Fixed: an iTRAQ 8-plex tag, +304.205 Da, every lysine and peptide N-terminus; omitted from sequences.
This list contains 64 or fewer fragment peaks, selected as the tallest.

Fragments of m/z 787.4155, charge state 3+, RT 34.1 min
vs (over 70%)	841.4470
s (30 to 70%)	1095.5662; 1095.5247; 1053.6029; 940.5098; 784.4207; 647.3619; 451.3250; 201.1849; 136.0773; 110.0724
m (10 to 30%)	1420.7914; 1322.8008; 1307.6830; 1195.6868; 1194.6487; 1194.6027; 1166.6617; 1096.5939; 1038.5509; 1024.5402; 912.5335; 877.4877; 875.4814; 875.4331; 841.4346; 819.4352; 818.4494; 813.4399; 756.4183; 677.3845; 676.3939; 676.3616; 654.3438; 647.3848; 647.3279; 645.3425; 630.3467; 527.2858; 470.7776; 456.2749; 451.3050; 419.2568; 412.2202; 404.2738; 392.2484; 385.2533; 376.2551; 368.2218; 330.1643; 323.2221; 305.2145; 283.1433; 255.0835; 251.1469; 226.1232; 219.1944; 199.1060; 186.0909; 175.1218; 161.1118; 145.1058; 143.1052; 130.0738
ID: NLDHGVLLVGYGAAGYAPIR, 99%
Elemental formula: C101[13C]7H170N29[15N]O29; Matched intensity: 45%; Cleavages seen: 13 of 19; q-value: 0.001; Protein: Cysteine proteinase (Ahy_B06g079858, A0A444YGD5); Organism: Arachis hypogaea; Observed mass: 2359.225 Da
Fragment assignments: 110.0724 (H immonium), 136.0773 (Y immonium), 175.1218 (y1), 305.2145 (whole tag), 385.2533 (y3), 412.2202 (b5-H2O(2+)), 419.2568 (b1), 630.3467 (b3-NH3), 647.3619 (b3), 784.4207 (b4), 818.4494 (y8), 841.4470 (b5), 875.4814 (y9), 940.5098 (b6), 1038.5509 (y10), 1053.6029 (b7), 1095.5662 (y11), 1166.6617 (b8), 1194.6487 (y12), 1420.7914 (y14)

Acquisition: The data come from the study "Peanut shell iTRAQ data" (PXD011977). The biological material was derived from Arachis hypogaea. Sample details: run type: fraction series; material: shell; extract: high-pH reversed-phase peptide fraction; itraq channels: mixed treatment conditions. Peptides were generated by digestion with trypsin. Which instrument? TripleTOF 5600.